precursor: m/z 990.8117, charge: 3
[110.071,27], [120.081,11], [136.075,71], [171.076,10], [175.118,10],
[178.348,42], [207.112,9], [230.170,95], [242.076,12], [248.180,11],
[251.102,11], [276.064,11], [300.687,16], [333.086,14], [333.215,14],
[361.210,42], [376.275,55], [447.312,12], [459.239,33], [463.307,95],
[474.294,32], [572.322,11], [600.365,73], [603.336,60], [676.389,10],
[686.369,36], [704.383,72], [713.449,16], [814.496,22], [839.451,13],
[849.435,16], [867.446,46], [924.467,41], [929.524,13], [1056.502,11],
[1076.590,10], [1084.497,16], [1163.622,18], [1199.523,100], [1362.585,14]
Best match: [+229.1629]-MIETYGC[+57.0215]DYSTSGLSFDTLHSK[+229.1629]
Probability: 99%
PTMs: a TMT 6/10/11-plex tag on the N-terminus, carbamidomethylation on C7 and a TMT 6/10/11-plex tag on K22
Precursor mass error: -2.0 ppm
Backbone bonds with an ion: 17 of 21
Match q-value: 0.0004
Observed mass: 2969.413 Da
Termini: one end was not made by the enzyme
Assignments:
110.071	H immonium
120.081	F immonium
136.075	Y immonium
230.170	whole tag
251.102	internal-YS
276.064	internal-C[+57.0215]D
300.687	y3^2
333.086	internal-GC[+57.0215]D
333.215	a1
361.210	b1
376.275	y1
463.307	y2
474.294	b2
600.365	y3
603.336	b3
676.389	a4
686.369	b4-H2O
704.383	b4
713.449	y4
814.496	y5
839.451	a5
849.435	b5-H2O
867.446	b5
924.467	b6
929.524	y6
1056.502	a7
1076.590	y7
1084.497	b7
1163.622	y8
1199.523	b8
1362.585	b9

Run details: The study covers Homo sapiens and Mus musculus. Sample conditions: material: patient-derived xenograft tumor; clinical group: ER-positive breast cancer; fraction: 05. Enzyme used for proteolysis: trypsin. Spectra from LTQ Orbitrap, fragmentation method HCD.